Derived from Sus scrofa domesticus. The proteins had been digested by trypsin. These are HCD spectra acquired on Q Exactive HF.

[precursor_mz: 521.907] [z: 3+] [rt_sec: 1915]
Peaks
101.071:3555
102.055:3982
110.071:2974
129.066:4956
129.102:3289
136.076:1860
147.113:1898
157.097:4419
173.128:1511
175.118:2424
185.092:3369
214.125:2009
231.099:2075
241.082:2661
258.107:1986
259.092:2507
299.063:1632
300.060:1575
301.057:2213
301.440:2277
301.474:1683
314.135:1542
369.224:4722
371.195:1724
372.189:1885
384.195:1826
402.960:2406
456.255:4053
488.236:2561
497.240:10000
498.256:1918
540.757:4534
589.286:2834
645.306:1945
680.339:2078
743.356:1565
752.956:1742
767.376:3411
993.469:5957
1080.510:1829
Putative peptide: GAEEPSPESSHSPPR
Certainty: confident
Mods: none
Chemical formula: C64H98N20O26
Explained intensity: 71%
Cleavages seen: 10 of 14
Order taken from the database: G1-A2, P7-E8, S10-H11
Fragment annotation:
mz,ion
101.071,a2
102.055,immonium E
110.071,immonium H
129.066,b2
157.097,internal-PS-28
175.118,y1
185.092,internal-PS
231.099,internal-EE-28
241.082,internal-EE-18
258.107,b3
259.092,internal-EE
314.135,internal-EPS
369.224,y3
384.195,y7^2
456.255,y4
488.236,y9-18^2
497.240,y9^2
540.757,y10^2
589.286,y11^2
680.339,y6
767.376,y7
993.469,y9
1080.510,y10